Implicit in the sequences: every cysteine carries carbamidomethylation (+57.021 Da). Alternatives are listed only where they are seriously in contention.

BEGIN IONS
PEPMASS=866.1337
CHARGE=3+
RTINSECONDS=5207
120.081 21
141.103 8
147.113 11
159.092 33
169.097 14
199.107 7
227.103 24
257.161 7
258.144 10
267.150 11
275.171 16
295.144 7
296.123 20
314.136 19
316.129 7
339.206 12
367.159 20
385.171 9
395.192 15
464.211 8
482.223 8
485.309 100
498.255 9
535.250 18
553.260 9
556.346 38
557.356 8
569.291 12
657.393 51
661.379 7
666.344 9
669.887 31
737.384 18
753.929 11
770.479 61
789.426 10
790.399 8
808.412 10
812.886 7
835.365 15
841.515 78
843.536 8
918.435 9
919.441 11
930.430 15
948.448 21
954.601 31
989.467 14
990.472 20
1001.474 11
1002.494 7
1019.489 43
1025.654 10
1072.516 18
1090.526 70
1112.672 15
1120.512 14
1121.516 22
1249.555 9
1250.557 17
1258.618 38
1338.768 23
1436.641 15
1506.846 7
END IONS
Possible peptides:
- GPTAFTEMLAAPAPESALAITAPIQK (prob. 0.99)
Molecular formula: C117H190N28O36S
Calculated monoisotopic mass: 2595.3618 Da
Matched intensity: 72%
Bond coverage: 14 of 25
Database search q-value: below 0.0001
Protein match: Nascent polypeptide-associated complex subunit alpha, muscle-specific form (Naca, P70670)
Residues: 1781-1806
Precursor neutral mass: 2595.379 Da
Order taken from the database: G1-M8, P12-A13, P14-E15, S16-A17, P23-I24
Annotated peaks: 485.31 y4, 841.52 y8, 1090.53 b11, 770.48 y7, 657.39 y6, 1019.49 b10, 1258.62 b13, 556.35 y5, 954.60 y9, 669.89 y13^2, 227.10 int PE, 1338.77 y13, 120.08 immonium F, 948.45 b9, 296.12 int PES-H2O, 314.14 int PES, 1072.52 b11-H2O, 275.17 y2, 1112.67 y11, 395.19 int PAPE, 835.37 b8, 169.10 int AP, 339.21 int PIQ, 569.29 int PESALA, 753.93 y15^2, 147.11 y1, 1001.47 b10-H2O, 258.14 y2-NH3, 385.17 int APES, 553.26 int PAPESA, 498.26 int PESAL, 141.10 int AP-CO, 482.22 int PAPES, 257.16 y2-H2O, 661.38 y13-NH3^2, 1506.85 y15, 199.11 int PT
Likely also present: FFWEMAEEEGWIR (2+), giving 295.14 b2, 918.44 y7, 989.47 y8, 1120.51 y9, 1249.56 y10

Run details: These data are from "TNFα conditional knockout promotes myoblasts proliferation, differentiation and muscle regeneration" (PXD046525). The origin of the sample is Mus musculus. The study asks how loss of TNFα in muscle affects myoblast differentiation and which proteins in the TNFα pathway change. Primary myoblasts from floxed control and TNFα conditional knockout mice were differentiated for 2 days, and their nuclear and cytoplasmic proteins were profiled separately. Nuclear/cytoplasmic protein kit extraction, sonication, acetone precipitation, trypsin digestion, DTT/IAA; nanoLC (EASY-nLC 1200, 25 cm C18, 90 min gradient) on Orbitrap Exploris 480 with FAIMS (-45/-65 V), DDA top-25 HCD. The peptides result from digestion with trypsin. Measured on Orbitrap Exploris 480 (HCD).